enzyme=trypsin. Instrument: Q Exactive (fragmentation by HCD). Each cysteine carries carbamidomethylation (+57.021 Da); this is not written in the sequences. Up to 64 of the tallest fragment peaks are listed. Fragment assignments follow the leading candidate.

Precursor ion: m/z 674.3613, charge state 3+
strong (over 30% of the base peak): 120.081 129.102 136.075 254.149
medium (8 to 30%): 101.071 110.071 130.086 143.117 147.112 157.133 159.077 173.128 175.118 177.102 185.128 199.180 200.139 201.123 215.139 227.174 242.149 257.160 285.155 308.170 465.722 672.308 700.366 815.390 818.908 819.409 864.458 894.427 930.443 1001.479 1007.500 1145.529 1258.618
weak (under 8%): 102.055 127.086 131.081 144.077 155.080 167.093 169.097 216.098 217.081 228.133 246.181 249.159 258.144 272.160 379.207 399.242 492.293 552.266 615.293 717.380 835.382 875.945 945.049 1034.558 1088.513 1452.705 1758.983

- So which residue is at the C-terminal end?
  It is lysine (K).

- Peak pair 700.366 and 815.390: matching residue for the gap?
  Gap: 115.024 | Match: aspartate (D) | Residue mass: 115.027

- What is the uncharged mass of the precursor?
  2020.062 Da, where the mass equals 3 times (m/z − 1.00728).

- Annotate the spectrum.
  147.112 is y1; 246.181 is y2; 700.366 is y6; 815.390 is y7; 1001.479 is y9; 1088.513 is y10; 1145.529 is y11; 1258.618 is y12; 1452.705 is y14; 818.908 is y16^2+; 159.077 is b2; 272.160 is b3; 129.102 is y1-18; 130.086 is y1-17; 254.149 is b3-18; 131.081 is a2; 157.133 is int(IA-28); 173.128 is int(SL-28); 185.128 is int(IA); 199.180 is int(LI-28); 201.123 is int(SL); 227.174 is int(LI); 242.149 is int(AIG); 258.144 is int(IGS); 308.170 is int(IGH); 379.207 is int(AIGH); 110.071 is imm H; 120.081 is imm F; 136.075 is imm Y

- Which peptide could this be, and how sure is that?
  ASLIAIGHIGSSVDGYSFVK
Match confidence: firm
Also possible: none in contention

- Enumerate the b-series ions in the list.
  b2 and b3.